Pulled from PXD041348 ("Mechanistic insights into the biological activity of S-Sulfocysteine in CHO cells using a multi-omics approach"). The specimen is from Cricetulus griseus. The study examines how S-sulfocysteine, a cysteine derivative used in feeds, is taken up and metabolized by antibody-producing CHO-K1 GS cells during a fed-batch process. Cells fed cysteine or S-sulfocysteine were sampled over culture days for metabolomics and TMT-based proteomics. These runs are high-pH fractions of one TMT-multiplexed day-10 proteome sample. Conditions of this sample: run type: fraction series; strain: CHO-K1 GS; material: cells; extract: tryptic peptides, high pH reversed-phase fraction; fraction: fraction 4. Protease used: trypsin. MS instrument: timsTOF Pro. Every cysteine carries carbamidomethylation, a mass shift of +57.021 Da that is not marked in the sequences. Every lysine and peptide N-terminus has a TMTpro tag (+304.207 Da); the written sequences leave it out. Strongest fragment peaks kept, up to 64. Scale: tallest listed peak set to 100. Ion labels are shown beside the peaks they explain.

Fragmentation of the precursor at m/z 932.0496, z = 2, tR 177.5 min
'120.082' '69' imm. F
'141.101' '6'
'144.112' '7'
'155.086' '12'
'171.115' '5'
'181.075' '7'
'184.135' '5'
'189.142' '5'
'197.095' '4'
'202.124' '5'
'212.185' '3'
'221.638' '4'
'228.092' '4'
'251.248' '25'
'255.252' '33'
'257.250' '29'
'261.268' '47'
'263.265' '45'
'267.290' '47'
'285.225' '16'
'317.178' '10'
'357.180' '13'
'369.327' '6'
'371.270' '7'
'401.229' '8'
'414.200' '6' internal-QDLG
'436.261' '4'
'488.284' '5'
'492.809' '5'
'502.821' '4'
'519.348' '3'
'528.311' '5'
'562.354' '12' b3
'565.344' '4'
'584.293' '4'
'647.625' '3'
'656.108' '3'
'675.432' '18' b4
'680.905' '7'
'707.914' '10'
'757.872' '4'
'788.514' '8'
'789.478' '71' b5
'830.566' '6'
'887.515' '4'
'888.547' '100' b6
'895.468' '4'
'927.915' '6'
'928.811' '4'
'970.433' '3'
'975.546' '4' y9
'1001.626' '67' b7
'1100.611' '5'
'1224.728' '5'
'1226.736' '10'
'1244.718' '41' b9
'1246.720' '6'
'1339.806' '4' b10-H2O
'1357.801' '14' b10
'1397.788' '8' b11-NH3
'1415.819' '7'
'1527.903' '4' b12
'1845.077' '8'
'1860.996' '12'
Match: VSALNVLQDLGLFGL (near certain, 99%)
Modifications: only the fixed ones
Chemical formula: C80[13C]7H144N18[15N]2O24
Precursor error: +0.5 ppm
Matched intensity: 45%
Cleavages seen: 8 of 14
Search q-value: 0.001
Precursor neutral mass: 1862.085 Da
Residues whose order the peaks leave open: V1-A3, Q8-D9, G11-L12, F13-L15